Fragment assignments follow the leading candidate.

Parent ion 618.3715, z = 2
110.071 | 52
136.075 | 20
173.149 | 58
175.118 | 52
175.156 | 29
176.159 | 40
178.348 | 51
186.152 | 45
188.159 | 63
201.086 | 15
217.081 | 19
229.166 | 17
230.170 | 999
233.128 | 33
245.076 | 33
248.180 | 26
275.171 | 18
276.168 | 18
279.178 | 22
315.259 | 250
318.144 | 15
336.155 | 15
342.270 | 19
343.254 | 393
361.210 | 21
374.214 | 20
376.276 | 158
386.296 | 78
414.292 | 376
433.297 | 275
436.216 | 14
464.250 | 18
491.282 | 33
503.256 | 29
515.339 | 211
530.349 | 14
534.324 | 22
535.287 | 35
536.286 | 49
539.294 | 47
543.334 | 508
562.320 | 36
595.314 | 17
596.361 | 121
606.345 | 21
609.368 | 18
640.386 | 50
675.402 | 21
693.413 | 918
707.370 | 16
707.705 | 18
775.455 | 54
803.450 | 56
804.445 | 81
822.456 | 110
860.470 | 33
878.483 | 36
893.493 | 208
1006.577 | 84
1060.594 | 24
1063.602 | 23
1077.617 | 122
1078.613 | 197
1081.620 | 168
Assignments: 136.08 = Imm-Y, 201.09 = AE internal, 230.17 = whole tag, 315.26 = a1, 318.14 = PYG internal, 343.25 = b1, 376.28 = y1, 386.30 = a2, 414.29 = b2, 433.30 = y2, 515.34 = a3, 543.33 = b3, 596.36 = y3, 609.37 = precursor-H2O^2+, 640.39 = b4, 675.40 = y4-H2O, 693.41 = y4, 775.46 = a5, 803.45 = b5, 804.45 = y5-H2O, 822.46 = y5, 860.47 = b6, 893.49 = y6
Candidate sequences:
#1 (tmt)-LAEPYGK(tmt) [99%]
Modifications: a TMT 6/10/11-plex tag on the N-terminus and a TMT 6/10/11-plex tag on K7 | Elemental formula: C52[13C]8H96N10[15N]2O15 | Theoretical neutral mass: 1234.7327 Da | Matched intensity: 75% | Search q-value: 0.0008 | Precursor neutral mass: 1234.728 Da | Order taken from the database: none

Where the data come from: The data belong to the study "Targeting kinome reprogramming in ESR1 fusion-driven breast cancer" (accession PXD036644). Organisms in this study: Homo sapiens and Mus musculus. The sample: material: patient-derived xenograft tumor; clinical group: ER-positive breast cancer; fraction: 05. Digestion was done with trypsin. MS/MS on LTQ Orbitrap, fragmentation by HCD.